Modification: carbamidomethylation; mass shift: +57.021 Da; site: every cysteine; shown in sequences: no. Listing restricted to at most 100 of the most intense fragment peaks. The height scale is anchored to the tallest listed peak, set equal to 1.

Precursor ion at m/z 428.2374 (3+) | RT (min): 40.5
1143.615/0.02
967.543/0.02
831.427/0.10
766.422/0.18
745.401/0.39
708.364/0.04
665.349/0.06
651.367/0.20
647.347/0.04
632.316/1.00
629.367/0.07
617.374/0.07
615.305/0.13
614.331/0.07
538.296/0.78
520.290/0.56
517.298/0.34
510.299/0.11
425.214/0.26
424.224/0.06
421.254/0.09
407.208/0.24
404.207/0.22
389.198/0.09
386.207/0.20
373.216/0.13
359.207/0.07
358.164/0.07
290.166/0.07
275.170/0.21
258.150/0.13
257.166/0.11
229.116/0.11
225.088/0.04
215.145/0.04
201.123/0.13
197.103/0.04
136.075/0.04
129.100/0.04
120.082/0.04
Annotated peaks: {"y2+ +QK": 275.170, "y3+ +E": 404.207, "y4+ +L": 517.298, "y5+ +D": 632.316, "y6+ +L": 745.401, "b4+": 425.214, "b5+ +L": 538.296, "b7+ +LD": 766.422, "y1-H2O+": 129.100, "y2-NH3+": 258.150, "y3-H2O+": 386.207, "y5-NH3+": 615.305, "b4-H2O+": 407.208, "b5-H2O+": 520.290, "a2+": 197.103, "a5+": 510.299, "int SL": 201.123, "int LD": 229.116}
Proposed peptides: {"HSLSLLDLEQK": "secure"}
Modifications: none | Precursor error: -1.9 ppm | Bond coverage: 6 of 10 | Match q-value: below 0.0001 | Residues whose order the peaks leave open: H1-S4, Q10-K11

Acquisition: Enzyme: trypsin.